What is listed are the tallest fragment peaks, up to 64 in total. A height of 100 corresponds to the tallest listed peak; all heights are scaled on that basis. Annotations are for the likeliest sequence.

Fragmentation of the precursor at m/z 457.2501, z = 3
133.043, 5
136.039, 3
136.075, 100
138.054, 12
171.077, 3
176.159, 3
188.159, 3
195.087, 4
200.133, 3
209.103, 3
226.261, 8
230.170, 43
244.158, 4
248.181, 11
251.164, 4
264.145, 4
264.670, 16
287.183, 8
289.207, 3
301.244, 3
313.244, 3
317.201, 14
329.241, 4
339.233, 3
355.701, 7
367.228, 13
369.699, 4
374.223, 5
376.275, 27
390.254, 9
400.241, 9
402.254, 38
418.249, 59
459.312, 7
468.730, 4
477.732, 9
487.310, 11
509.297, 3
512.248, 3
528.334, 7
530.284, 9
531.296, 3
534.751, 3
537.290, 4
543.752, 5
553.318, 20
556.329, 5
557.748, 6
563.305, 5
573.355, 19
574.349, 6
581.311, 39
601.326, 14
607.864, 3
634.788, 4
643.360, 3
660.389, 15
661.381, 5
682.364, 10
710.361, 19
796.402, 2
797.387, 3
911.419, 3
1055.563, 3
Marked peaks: 136.075 [immonium Y], 418.249 [b2], 230.170 [intact tag], 581.311 [b3], 376.275 [y1], 553.318 [a3], 573.355 [y3], 710.361 [b4], 660.389 [y4], 317.201 [b1], 682.364 [a4], 390.254 [a2], 400.241 [b2-H2O], 287.183 [y3^2], 459.312 [y2], 563.305 [b3-H2O], 556.329 [y3-NH3], 643.360 [y4-NH3], 797.387 [b5], 289.207 [a1], 911.419 [b6]
Proposed peptides:
1) (+229.16)-STYESNT(-18.01)K(+229.16) (confidence 0.90)
Mods: a TMT 6/10/11-plex tag on the N-terminus, dehydration on T7 and a TMT 6/10/11-plex tag on K8; Monoisotopic mass: 1368.7291 Da; Mass error: -0.5 ppm; Cleavages seen: 7 of 7; Organism: Homo sapiens; Neutral mass: 1368.728 Da; Stretches of unproven order: none

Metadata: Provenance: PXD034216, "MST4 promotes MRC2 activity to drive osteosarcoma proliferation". The sample under study is from Homo sapiens. Experimental condition: strain: SaOS-2; material: osteosarcoma cells; tmt mix: MST4 overexpression and empty vector control, three replicates each. Digestion was done with trypsin. Tandem mass spectra were obtained on Orbitrap Fusion by means of HCD fragmentation.